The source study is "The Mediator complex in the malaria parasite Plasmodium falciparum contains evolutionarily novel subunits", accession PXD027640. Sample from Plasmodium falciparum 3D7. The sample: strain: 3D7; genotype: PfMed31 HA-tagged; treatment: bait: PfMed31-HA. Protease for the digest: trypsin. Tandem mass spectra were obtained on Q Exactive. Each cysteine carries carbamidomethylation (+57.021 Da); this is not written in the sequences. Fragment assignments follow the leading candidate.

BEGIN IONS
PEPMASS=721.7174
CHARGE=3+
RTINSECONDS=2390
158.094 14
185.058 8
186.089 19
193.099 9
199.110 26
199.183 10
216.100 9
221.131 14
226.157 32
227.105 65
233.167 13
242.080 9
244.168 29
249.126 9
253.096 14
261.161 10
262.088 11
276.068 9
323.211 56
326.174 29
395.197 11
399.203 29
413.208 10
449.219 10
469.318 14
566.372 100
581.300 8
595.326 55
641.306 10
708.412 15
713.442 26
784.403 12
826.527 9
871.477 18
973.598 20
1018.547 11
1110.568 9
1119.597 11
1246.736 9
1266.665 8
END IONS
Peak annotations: 399.20 = y3 +HDK | 595.33 = y5 +PV | 708.41 = y6 +L | 871.48 = y7 +Y | 1018.55 = y8 +F | 1119.60 = y9 +T | 1266.67 = y10 +F | 784.40 = b7 | 449.22 = int(PVHD)
Rank 1: QNKIDNALFTFYLPVHDK
Confidence in the match: 90%
Mods: none
Elemental formula: C101H151N25O28
Precursor mass error: +6.6 ppm
Backbone bonds with an ion: 8 of 17
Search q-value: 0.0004
Protein: Plasmepsin IV (PMIV, Q8IM16)
Organism: Plasmodium falciparum
Neutral mass: 2162.130 Da
Order not fixed by the main ion series: Q1-A7, P14-V15, H16-K18